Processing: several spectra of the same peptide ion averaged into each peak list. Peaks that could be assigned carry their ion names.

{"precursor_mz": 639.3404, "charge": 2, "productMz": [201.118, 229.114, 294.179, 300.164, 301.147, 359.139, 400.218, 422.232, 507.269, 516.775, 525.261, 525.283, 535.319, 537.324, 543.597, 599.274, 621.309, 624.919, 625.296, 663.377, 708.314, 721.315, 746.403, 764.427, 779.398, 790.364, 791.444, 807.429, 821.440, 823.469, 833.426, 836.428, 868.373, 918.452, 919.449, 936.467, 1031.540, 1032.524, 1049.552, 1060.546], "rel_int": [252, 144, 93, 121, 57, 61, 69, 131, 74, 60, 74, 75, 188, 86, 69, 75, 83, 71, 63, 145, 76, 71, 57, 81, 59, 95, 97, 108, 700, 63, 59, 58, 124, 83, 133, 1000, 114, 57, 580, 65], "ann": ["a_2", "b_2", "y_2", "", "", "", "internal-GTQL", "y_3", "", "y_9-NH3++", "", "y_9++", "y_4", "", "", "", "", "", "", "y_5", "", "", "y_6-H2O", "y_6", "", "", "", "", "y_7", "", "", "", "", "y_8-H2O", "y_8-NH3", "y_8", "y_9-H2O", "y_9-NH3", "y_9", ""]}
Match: DLLDGTQLQFK (0.99)
Calculated mass: 1276.6663 Da; Intensity explained: 70%; Bond coverage: 8 of 10; Stretches of unproven order: D1-L2, F10-K11

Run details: Sample species: Zea mays. Frag. method: CID.